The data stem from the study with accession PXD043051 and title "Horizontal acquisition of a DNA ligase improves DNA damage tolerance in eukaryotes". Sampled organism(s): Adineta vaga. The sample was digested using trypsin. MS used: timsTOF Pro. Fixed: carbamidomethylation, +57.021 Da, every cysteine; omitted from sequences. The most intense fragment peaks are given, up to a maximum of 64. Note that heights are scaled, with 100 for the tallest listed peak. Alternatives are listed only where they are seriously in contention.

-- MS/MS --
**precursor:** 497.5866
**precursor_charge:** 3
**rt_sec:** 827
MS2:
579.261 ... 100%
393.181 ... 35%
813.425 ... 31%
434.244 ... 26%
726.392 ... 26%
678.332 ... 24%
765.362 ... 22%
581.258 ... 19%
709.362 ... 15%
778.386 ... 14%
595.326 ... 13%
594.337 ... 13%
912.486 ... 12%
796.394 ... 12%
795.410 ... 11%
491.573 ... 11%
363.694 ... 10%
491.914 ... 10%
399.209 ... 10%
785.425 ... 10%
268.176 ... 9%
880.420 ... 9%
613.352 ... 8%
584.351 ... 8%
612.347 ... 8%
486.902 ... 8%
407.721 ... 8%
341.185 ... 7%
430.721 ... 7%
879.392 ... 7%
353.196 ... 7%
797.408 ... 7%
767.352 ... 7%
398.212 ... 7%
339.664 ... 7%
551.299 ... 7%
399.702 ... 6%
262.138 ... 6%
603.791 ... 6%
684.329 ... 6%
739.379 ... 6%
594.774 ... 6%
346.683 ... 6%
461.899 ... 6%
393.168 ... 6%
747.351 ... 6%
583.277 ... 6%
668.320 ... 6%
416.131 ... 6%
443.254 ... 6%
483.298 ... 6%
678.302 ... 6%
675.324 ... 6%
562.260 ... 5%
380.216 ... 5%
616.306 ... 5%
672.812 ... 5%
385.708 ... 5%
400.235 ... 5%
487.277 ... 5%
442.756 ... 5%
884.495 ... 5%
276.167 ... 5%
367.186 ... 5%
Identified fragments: 579.261 is y(4); 393.181 is y(3); 813.425 is b(7); 726.392 is b(6); 678.332 is y(5); 765.362 is y(6); 709.362 is b(6)-NH3; 595.326 is b(5)-NH3; 594.337 is b(5)-H2O; 912.486 is b(8); 796.394 is b(7)-NH3; 795.410 is b(7)-H2O; 491.573 is precursor-H2O+++; 363.694 is b(6)++; 491.914 is precursor-NH3+++; 785.425 is a(7); 268.176 is b(2)-NH3; 584.351 is a(5); 612.347 is b(5); 879.392 is y(7); 398.212 is b(7)-H2O++; 339.664 is y(5)++; 262.138 is y(2); 594.774 is y(10)-H2O++; 747.351 is y(6)-H2O; 672.812 is b(11)++; 884.495 is a(8)
Potential peptides:
1. KRPETNSVWMDK [99%]
Modified residues: none; Bonds covered: 7 of 11; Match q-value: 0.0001; Neutral mass: 1489.738 Da